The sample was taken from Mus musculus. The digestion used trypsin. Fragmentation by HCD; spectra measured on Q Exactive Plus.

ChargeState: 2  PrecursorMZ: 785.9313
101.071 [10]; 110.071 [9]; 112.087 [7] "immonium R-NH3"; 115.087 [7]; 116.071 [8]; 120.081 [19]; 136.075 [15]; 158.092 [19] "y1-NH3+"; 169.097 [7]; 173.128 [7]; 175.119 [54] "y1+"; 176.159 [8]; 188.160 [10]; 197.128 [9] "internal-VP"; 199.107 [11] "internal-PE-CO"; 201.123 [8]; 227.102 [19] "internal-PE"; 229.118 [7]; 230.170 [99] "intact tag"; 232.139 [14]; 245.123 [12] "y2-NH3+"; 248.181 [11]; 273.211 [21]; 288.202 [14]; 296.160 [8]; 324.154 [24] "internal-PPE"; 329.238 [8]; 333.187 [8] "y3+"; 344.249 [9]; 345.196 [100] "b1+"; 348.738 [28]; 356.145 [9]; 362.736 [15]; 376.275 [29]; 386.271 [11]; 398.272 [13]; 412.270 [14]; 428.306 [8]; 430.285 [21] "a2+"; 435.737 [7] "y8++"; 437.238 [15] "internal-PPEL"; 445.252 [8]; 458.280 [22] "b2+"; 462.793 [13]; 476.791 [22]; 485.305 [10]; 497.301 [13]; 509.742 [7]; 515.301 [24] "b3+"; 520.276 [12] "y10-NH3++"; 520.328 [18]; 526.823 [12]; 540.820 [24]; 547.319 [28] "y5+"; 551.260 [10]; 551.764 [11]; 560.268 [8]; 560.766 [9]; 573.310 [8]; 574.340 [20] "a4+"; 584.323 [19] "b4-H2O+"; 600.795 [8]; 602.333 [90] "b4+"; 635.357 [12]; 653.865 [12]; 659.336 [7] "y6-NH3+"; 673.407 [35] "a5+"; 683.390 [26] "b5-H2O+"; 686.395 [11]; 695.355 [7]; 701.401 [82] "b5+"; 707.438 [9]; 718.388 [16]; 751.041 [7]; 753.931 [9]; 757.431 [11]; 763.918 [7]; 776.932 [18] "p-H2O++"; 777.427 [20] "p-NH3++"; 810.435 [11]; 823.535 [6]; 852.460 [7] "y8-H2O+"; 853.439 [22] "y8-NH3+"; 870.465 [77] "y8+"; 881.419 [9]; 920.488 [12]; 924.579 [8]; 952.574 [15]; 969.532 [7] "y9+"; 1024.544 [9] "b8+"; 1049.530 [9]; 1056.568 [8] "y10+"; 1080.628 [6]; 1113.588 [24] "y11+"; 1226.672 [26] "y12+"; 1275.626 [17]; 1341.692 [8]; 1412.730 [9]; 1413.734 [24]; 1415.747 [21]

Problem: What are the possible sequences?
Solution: [+229.1629]-DLGSVPPELTASR
Conf.: very high, 99%

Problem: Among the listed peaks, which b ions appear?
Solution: b1, b2, b3, b4, b5 and b8.

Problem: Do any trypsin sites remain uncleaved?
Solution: Missed sites: 0.

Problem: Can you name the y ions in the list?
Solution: y1, y3, y5, y8, y9, y10, y11 and y12.

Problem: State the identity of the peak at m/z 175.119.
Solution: m/z 175.119: y1+, the last residue (R), charge 1+.